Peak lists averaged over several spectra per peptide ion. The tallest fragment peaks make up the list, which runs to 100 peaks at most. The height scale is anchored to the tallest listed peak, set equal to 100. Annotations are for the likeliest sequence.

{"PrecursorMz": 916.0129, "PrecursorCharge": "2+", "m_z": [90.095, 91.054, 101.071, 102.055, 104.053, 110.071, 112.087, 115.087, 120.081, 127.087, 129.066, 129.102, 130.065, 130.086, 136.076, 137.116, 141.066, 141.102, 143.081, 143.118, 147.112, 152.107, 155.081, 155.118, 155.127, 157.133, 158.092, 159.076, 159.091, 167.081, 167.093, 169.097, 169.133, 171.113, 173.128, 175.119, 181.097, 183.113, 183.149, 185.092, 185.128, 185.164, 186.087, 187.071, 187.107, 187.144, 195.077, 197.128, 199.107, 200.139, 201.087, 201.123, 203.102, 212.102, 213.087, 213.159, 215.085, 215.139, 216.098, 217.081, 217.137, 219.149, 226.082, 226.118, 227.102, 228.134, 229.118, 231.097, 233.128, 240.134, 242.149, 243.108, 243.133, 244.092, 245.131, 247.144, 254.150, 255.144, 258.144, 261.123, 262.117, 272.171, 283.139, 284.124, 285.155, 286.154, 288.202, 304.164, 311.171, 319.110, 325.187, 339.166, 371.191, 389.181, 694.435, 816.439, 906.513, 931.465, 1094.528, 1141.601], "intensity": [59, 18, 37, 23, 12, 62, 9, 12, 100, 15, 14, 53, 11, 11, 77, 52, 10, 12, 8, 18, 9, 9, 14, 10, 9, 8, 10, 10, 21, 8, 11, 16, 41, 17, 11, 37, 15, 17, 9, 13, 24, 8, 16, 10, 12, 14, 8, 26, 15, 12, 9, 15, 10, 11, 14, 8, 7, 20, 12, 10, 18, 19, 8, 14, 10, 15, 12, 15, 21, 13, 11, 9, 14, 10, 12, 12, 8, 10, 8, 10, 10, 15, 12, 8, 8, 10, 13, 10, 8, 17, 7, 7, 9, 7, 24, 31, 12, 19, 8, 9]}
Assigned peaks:
175.119,y1 +R
288.202,y2 +L
694.435,y6
906.513,y8 +PD
171.113,b2 +VA
158.092,y1-NH3
143.118,a2
101.071,Q immonium
110.071,H immonium
112.087,R-NH3 immonium
Peptide matches:
* VALLQTQGNPDGHVILR, 90%
Modified residues: none; Molecular formula: C80H135N25O24; Theoretical neutral mass: 1830.0112 Da; Cleavages seen: 5 of 16; Source protein: Phospho-2-dehydro-3-deoxyheptonate aldolase, Tyr-sensitive (aroF, P00888); Residues: 219-235; Species: Escherichia coli

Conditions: The sample was taken from Escherichia coli. The fragmentation method was HCD.